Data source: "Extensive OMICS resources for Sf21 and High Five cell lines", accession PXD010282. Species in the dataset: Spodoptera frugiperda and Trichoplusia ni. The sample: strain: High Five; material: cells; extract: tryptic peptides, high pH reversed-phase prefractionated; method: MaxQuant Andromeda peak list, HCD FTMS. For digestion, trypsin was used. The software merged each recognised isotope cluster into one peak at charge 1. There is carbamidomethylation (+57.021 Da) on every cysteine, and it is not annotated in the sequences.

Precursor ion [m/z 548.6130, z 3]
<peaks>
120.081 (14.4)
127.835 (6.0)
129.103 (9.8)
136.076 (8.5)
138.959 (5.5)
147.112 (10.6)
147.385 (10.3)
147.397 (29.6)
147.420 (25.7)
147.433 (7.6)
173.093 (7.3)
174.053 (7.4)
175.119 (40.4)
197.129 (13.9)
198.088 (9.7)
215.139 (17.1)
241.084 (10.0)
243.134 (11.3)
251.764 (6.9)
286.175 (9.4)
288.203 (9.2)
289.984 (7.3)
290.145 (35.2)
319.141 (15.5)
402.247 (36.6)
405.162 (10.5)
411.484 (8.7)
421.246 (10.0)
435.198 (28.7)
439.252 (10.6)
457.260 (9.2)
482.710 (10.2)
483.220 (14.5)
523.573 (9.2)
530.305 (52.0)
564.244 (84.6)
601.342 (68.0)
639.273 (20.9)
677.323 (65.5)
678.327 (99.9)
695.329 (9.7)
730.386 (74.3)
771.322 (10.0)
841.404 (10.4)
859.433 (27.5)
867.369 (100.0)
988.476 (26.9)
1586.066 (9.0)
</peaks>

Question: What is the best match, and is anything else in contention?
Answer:
1. ELLTAQEEEAQNLR (0.99)

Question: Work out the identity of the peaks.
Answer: y6 730.386, y5 601.342, y4 530.305, y1 175.119, y3 402.247, y7 859.433, y8 988.476, a2 215.139, b2 243.134, b4-18 439.252, int. LTA 286.175, y2 288.203

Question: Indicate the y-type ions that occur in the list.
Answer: y1, y2, y3, y4, y5, y6, y7 and y8.

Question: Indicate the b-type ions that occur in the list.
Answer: b2.

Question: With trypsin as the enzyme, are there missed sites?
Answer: No missed sites.